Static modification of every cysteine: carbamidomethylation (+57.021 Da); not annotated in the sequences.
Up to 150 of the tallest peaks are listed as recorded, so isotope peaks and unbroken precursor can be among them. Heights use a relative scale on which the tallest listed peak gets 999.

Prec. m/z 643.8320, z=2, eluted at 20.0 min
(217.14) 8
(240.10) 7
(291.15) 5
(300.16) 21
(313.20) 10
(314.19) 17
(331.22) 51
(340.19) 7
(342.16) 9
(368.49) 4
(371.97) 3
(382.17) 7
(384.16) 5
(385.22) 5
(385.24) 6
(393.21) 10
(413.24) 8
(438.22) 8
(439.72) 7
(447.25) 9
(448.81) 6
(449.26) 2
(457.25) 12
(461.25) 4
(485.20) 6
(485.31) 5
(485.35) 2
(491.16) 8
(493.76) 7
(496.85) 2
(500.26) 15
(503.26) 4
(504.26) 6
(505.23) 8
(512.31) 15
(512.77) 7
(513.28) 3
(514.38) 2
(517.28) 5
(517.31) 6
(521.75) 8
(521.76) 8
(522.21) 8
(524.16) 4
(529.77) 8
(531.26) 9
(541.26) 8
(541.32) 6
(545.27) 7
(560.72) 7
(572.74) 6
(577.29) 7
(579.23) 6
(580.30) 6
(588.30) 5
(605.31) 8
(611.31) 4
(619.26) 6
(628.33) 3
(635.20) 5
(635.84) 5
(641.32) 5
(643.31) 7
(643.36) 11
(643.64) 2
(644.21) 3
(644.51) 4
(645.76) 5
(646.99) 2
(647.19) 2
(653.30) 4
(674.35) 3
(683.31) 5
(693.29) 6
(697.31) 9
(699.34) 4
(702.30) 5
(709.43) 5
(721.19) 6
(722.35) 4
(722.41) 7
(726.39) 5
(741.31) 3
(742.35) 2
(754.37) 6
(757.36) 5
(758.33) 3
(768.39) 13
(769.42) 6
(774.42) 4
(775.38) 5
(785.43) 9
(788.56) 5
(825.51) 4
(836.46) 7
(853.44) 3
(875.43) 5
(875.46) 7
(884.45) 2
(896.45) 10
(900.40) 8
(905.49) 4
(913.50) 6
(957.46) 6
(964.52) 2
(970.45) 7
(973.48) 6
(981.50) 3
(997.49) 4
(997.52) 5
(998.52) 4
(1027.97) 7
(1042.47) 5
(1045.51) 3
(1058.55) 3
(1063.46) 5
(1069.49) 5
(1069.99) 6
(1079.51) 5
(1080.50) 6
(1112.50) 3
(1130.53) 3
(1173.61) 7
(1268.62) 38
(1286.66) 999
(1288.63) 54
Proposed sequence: VEALVEEADRR
Confidence: strong
Lower-ranked matches: none
Monoisotopic mass: 1285.6626 Da
Error: -10.2 ppm
Share of listed intensity explained: 62%
Bond coverage: 6 of 10
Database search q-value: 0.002
Order not shown by the fragments: V1-E2, A8-D9
Identified fragments: 331.22 is y2, 517.28 is y4, 775.38 is y6, 1058.55 is y9, 529.77 is y9++, 300.16 is b3, 413.24 is b4, 512.31 is b5, 314.19 is y2-NH3, 500.26 is y4-NH3, 757.36 is y6-H2O, 758.33 is y6-NH3, 1286.66 is parent

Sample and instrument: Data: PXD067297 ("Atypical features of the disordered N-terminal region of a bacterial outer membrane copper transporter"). Organism: Caulobacter vibrioides NA1000. Conditions of this sample: strain: NA1000; medium: PYE. Protein digestion was performed with trypsin. Instrument of acquisition: timsTOF Pro.